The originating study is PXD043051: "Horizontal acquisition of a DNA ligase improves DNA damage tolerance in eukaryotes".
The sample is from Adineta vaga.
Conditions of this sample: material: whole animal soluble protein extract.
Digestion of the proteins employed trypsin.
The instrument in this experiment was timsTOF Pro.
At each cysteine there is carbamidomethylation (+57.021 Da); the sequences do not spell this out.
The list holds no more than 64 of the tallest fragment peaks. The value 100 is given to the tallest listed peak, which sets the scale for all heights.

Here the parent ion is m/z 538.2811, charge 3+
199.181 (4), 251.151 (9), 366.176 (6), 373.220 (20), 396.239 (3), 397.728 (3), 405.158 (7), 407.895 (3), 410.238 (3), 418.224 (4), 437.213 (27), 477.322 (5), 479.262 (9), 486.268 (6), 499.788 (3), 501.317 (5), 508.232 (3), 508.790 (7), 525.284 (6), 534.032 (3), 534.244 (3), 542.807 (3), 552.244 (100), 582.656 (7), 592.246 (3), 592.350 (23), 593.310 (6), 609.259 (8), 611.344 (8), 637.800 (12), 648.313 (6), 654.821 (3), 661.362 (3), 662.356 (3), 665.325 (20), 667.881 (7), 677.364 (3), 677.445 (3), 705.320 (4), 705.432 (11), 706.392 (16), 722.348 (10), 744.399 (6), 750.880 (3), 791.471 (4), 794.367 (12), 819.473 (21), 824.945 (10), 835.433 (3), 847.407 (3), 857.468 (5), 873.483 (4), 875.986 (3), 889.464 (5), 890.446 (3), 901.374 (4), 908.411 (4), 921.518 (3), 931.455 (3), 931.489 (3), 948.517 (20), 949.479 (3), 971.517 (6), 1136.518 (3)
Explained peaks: 665.325 (y5+), 794.367 (y6+ +E), 908.411 (y7+ +N), 1136.518 (y9+ +DI), 477.322 (b4+), 592.350 (b5+ +D), 705.432 (b6+ +I), 819.473 (b7+ +N), 410.238 (b7++), 948.517 (b8+ +E), 931.489 (b8-NH3+), 199.181 (a2+), 366.176 (int LHD), 479.262 (int LLHD)
Peptide: ILLHDINEVDFER
Assignment confidence: more likely than not, 75%
Lower-ranked matches: none found